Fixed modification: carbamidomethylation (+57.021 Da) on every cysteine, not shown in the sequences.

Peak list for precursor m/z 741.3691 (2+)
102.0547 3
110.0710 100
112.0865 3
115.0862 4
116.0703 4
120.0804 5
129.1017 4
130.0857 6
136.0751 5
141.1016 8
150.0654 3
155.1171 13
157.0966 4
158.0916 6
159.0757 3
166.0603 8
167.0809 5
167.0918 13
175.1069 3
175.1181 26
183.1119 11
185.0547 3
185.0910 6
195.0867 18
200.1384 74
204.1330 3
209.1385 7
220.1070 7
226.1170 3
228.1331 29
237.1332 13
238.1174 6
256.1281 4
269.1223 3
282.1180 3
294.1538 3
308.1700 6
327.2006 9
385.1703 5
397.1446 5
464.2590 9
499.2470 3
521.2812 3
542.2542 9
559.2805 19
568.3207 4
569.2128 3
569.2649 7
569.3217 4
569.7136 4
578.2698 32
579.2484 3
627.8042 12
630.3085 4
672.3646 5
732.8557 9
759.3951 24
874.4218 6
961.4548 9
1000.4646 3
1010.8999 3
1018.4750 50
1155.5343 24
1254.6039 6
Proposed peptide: NIVHGSDSLPSAER - 99%
Chemical formula: C61H100N20O23
Precursor mass error: -2.3 ppm
Share of listed intensity explained: 82%
Observed mass: 1480.724 Da
Stretches of unproven order: N1-I2, P10-E13
What each peak is:
y(1) 175.1181
y(5) 559.2805
y(6) 672.3646
y(7) 759.3951
y(8) 874.4218
y(9) 961.4548
y(10) 1018.4750
y(11) 1155.5343
y(11)++ 578.2698
y(12) 1254.6039
y(12)++ 627.8042
b(2) 228.1331
b(3) 327.2006
b(4) 464.2590
b(5) 521.2812
y(1)-NH3 158.0916
y(5)-NH3 542.2542
y(10)-H2O 1000.4646
y(11)-H2O++ 569.2649
a(2) 200.1384
precursor-NH3++ 732.8557
int(PS-CO) 157.0966
int(SA) 159.0757
int(PS-H2O) 167.0809
int(HG-CO) 167.0918
int(PS) 185.0910
int(HG) 195.0867
int(VH-CO) 209.1385
int(VH) 237.1332
int(PSA-H2O) 238.1174
int(PSA) 256.1281
int(HGS) 282.1180
int(VHG) 294.1538
int(PSAE) 385.1703
int(HGSD) 397.1446
imm. E 102.0547
imm. H 110.0710
imm. R-NH3 112.0865

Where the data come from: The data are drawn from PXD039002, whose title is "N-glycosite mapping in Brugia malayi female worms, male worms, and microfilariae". The analysed material came from Brugia malayi. Conditions of this sample: material: microfilariae; time: microfilariae; treatment: PNGase F deglycosylation in 18O water; extract: total tryptic peptides (no enrichment). The protease used was trypsin. Instrument: Q Exactive, HCD.